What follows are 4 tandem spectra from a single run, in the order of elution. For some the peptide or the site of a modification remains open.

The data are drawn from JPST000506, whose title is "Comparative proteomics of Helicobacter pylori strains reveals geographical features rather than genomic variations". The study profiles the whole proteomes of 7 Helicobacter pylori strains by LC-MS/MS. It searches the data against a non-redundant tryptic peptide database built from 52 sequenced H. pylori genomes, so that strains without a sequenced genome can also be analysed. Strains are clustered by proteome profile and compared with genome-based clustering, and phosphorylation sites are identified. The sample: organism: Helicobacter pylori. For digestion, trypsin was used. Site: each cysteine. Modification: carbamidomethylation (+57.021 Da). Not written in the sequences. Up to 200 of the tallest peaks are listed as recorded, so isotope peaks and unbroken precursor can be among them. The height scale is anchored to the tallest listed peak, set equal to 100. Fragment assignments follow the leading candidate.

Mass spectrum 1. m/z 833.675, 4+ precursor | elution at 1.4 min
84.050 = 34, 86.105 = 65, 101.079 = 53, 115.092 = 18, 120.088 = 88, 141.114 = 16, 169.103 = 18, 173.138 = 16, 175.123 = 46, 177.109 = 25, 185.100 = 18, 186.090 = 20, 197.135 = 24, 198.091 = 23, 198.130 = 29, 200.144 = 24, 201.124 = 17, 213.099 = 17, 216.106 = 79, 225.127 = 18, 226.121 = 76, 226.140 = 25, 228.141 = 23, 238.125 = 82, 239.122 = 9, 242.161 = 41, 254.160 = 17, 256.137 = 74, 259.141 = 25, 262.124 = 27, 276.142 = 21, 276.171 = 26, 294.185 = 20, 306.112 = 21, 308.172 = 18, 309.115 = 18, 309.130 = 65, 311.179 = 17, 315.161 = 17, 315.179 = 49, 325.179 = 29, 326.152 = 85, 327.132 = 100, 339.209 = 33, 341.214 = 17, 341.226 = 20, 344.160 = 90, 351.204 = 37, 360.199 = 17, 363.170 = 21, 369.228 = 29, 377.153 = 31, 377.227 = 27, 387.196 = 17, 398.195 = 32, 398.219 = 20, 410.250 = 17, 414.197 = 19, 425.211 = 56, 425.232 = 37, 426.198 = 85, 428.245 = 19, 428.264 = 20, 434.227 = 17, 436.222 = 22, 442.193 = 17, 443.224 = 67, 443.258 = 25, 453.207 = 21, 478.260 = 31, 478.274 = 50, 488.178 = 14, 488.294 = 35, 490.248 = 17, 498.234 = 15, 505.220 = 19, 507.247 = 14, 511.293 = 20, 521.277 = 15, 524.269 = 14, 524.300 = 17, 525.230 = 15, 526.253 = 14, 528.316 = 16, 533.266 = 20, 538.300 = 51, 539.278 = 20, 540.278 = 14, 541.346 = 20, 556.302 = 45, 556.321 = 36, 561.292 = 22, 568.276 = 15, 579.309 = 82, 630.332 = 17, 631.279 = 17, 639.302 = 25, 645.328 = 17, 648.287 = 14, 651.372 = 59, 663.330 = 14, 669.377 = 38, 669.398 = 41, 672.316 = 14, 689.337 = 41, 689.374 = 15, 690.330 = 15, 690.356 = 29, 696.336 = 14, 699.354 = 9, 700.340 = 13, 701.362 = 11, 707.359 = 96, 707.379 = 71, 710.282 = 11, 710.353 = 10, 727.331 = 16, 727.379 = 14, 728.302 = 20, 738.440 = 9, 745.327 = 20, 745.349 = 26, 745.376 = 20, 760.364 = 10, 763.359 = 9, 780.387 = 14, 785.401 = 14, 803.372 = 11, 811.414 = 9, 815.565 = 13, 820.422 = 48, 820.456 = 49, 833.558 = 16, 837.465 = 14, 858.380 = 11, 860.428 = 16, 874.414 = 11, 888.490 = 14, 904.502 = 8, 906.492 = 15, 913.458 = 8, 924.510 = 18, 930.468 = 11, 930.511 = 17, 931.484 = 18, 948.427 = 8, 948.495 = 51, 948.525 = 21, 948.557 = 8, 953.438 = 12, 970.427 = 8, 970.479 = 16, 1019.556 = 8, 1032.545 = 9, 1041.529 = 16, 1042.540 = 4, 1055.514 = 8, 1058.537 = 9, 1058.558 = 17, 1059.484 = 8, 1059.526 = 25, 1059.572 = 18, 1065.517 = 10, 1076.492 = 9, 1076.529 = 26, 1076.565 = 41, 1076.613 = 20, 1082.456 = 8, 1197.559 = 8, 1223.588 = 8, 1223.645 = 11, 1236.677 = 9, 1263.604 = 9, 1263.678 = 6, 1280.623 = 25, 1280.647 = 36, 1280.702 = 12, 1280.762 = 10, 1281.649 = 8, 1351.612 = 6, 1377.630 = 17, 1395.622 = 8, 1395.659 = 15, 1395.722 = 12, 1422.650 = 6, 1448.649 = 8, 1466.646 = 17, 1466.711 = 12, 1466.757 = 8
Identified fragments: 327.132: b3-NH3, 707.359: y6, 344.160: b3, 426.198: b4-NH3, 579.309: y5, 443.224: b4, 651.372: b6-H2O, 425.211: b4-H2O, 538.300: b5-H2O, 820.456: y7, 556.302: b5, 1076.565: y9, 689.337: y12-H2O^2+, 669.398: b6, 1280.647: y11, 478.260: y4, 276.171: y2, 259.141: y2-NH3, 1059.526: y9-NH3, 198.091: b2-H2O, 561.292: y5-H2O, 948.525: y8, 539.278: b5-NH3, 414.197: int(LNAD), 924.510: b9, 931.484: y8-NH3, 930.511: y8-H2O, 1058.558: y9-H2O, 528.316: a5, 906.492: b9-H2O, 1395.659: y12, 690.330: y6-NH3, 540.278: b5-NH3 isotope, 837.465: b8, 1280.702: b12-H2O, 1395.722: b13-H2O, 1466.711: y13, 1223.645: y10, 1065.517: y19-H2O^2+, 1281.649: y11 isotope
Peptide call: QSQVILPASLFNDPQLNADGFQQLQTTTTR
ID confidence: tentative

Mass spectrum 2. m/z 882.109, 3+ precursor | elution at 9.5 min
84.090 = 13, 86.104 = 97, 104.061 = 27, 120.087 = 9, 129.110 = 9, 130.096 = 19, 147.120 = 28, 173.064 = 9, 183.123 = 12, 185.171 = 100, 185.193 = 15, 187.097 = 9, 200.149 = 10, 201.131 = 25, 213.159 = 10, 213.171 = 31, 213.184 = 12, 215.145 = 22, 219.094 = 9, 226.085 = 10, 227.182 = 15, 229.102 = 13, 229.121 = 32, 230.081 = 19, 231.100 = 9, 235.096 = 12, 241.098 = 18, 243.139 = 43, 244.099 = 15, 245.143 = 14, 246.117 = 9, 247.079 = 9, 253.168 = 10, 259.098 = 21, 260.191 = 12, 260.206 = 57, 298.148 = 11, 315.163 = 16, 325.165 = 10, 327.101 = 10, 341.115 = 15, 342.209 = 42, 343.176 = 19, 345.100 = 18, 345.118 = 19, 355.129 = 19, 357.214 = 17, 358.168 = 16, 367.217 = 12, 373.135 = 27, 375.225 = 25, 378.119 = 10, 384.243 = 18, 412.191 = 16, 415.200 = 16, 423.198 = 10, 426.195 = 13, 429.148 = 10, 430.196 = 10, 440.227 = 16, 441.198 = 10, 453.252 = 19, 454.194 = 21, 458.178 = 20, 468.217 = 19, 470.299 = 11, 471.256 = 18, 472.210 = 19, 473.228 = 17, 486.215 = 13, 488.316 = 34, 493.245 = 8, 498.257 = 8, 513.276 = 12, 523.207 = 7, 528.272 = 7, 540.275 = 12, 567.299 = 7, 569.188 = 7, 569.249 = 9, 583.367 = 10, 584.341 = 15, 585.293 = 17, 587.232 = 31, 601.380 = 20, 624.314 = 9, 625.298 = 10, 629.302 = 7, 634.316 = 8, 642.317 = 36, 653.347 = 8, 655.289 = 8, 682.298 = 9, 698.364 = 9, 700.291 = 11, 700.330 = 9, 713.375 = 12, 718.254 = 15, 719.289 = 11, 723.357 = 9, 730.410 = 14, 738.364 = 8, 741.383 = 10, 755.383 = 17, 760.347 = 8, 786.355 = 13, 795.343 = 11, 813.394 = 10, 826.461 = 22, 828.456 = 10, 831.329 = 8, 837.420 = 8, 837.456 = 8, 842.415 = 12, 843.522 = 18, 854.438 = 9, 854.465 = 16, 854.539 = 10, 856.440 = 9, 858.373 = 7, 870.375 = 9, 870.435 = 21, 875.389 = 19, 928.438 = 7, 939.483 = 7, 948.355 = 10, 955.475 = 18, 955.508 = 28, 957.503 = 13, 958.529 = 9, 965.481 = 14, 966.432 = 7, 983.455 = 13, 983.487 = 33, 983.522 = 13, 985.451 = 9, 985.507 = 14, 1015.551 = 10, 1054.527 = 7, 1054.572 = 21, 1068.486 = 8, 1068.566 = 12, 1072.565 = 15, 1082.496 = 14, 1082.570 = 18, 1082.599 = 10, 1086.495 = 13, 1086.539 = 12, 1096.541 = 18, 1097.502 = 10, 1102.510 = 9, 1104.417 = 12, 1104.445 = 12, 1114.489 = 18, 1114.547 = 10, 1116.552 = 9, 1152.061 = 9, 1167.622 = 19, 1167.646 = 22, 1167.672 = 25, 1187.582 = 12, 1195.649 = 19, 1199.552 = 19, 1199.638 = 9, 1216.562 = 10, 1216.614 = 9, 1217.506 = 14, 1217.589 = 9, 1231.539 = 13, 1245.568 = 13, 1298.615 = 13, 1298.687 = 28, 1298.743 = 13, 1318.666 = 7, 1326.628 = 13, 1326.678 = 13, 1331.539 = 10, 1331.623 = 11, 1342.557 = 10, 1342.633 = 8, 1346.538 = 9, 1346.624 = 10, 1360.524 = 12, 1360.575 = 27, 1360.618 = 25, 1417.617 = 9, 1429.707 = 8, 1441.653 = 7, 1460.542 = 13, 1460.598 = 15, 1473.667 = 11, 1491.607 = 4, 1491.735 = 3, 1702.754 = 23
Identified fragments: none made
Peptide call: unassigned

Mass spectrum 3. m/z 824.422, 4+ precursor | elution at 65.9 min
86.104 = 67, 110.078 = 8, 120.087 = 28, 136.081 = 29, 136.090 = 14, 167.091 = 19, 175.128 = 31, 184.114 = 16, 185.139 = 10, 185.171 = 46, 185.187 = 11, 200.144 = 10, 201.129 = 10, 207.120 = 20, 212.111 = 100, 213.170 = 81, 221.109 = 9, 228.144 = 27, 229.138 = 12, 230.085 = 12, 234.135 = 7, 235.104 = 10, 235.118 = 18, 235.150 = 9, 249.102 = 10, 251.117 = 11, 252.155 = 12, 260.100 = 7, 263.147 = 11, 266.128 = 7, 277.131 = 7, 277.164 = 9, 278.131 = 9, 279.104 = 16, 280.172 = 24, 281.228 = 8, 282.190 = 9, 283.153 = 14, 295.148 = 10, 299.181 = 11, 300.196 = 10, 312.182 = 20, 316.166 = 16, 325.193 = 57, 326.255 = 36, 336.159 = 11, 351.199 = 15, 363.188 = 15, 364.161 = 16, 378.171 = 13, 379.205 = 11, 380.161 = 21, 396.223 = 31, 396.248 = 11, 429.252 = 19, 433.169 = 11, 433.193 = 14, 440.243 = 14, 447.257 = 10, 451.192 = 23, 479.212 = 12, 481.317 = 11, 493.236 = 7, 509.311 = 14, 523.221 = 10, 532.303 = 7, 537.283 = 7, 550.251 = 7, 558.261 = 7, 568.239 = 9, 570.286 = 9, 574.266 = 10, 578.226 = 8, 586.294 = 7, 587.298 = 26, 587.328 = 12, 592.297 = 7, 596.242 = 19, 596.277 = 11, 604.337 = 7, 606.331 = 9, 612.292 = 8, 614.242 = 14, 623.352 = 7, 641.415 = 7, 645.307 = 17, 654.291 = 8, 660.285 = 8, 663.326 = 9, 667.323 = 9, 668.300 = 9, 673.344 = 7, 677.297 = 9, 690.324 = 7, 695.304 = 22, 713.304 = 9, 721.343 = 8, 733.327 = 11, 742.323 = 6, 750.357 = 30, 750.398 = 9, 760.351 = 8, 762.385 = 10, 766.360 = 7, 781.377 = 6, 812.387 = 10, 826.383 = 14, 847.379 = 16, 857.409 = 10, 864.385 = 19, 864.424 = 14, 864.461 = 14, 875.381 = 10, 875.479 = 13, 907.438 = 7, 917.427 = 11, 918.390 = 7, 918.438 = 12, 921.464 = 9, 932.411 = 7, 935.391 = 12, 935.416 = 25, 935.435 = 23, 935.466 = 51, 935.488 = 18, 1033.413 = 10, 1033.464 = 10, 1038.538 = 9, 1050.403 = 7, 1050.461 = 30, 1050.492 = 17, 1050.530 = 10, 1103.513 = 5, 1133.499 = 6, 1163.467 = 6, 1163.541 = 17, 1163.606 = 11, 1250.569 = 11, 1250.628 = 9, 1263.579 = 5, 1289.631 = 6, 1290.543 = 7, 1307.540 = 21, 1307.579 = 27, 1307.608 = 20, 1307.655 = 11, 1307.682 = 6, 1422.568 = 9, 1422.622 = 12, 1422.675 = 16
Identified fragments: 396.223: int(PNLA), 1050.461: y8, 750.357: y5, 587.298: y4, 935.435: y7, 1307.608: y11, 1163.541: y9, 645.307: y11-H2O^2+, 847.379: y6-NH3, 875.479: b8, 1422.622: y12, 733.327: y5-NH3, 1250.569: y10, 917.427: y16^2+, 295.148: y2-NH3, 447.257: int(IVSF), 574.266: y15^3+, 1038.538: b9, 654.291: y11^2+
Peptide call: LVIVSFTDYVLPNLALNDGSLDANYFQHR
ID confidence: fairly confident
Elemental formula: C151H228N38O45; Monoisotopic mass: 3293.6721 Da; Explained intensity: 14%

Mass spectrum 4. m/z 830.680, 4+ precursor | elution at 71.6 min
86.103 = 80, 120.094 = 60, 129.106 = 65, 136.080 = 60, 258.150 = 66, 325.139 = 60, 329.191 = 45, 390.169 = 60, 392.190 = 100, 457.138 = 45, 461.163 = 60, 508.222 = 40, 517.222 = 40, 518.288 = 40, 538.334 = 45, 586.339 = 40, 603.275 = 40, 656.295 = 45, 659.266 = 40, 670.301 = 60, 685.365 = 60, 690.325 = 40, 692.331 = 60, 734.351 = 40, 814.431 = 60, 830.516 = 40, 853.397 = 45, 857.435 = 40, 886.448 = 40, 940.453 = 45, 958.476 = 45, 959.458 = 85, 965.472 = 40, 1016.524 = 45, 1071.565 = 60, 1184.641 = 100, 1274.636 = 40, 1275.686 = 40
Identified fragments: 1184.641: b12, 685.365: y11-H2O^2+, 814.431: y6, 1071.565: b11, 940.453: b10-H2O, 958.476: b10, 1016.524: y28^3+, 857.435: b9, 1274.636: y10
Peptide call: ALSGLKDGDTILVGGFGLCGIPEYAIDYIYK isolated at M+1
ID confidence: tentative